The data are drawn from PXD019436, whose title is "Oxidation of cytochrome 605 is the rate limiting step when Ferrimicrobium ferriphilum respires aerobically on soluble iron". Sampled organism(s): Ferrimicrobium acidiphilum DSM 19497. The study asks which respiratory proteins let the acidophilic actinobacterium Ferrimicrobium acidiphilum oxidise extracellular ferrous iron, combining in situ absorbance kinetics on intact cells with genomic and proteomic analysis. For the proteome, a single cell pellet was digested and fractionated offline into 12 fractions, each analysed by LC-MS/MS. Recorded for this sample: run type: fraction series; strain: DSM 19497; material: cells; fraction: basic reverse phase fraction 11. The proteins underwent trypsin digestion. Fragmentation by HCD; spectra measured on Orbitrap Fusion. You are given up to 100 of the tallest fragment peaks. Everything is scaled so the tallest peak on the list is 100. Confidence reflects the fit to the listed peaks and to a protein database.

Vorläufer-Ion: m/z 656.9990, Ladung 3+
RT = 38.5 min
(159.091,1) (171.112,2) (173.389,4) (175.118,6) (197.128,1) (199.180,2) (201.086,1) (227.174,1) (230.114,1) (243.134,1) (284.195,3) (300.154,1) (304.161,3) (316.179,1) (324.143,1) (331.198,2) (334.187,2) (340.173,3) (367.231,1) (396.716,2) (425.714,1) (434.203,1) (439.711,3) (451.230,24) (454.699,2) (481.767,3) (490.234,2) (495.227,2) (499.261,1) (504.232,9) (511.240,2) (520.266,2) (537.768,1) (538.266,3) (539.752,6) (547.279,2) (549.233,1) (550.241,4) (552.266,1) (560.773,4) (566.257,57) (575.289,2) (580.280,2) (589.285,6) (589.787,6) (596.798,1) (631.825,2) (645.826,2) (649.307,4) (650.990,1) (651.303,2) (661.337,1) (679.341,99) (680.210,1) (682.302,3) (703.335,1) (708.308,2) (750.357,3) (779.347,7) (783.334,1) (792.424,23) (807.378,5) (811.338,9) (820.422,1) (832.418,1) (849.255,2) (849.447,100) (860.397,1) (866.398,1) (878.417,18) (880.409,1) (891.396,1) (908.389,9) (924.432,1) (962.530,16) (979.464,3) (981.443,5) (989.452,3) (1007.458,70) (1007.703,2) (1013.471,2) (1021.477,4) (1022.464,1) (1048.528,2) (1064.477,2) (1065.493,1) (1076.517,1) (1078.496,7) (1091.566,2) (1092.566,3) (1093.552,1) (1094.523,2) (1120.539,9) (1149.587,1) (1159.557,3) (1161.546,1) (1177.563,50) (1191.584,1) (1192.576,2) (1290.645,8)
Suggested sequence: VPHWETGAELGILDFER
Match probability: 99%
Modified residues: none
Calculated monoisotopic mass: 1967.9741 Da
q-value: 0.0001
Organism: Ferrimicrobium acidiphilum
Precursor neutral mass: 1967.975 Da
Peak identities: 159.091 immonium W | 171.112 LG internal | 175.118 y1+ | 197.128 b2+ | 199.180 IL-CO internal | 201.086 AE internal | 227.174 IL internal | 230.114 TGA internal | 243.134 EL internal | 284.195 LGI internal | 300.154 ELG internal | 304.161 y2+ | 316.179 b3-H2O+ | 324.143 HW internal | 334.187 b3+ | 340.173 y5++ | 396.716 y6++ | 434.203 y3-NH3+ | 439.711 b8++ | 451.230 y3+ | 481.767 y8++ | 495.227 b9-H2O++ | 504.232 b9++ | 520.266 b4+ | 549.233 y4-NH3+ | 550.241 PHWE internal | 560.773 b10++ | 566.257 y4+ | 580.280 b11-H2O++ | 589.285 b11++ | 589.787 b11++ iso1 | 645.826 b12++ | 649.307 b5+ | 650.990 prec-H2O+++ | 679.341 y5+ | 708.308 PHWETG internal | 750.357 b6+ | 792.424 y6+ | 807.378 b7+ | 832.418 y7-NH3+ | 849.447 y7+ | 860.397 b8-H2O+ | 878.417 b8+ | 962.530 y8+ | 979.464 a9+ | 989.452 b9-H2O+ | 1007.458 b9+ | 1091.566 y9+ | 1092.566 y9+ iso1 | 1120.539 b10+ | 1159.557 b11-H2O+ | 1177.563 b11+ | 1290.645 b12+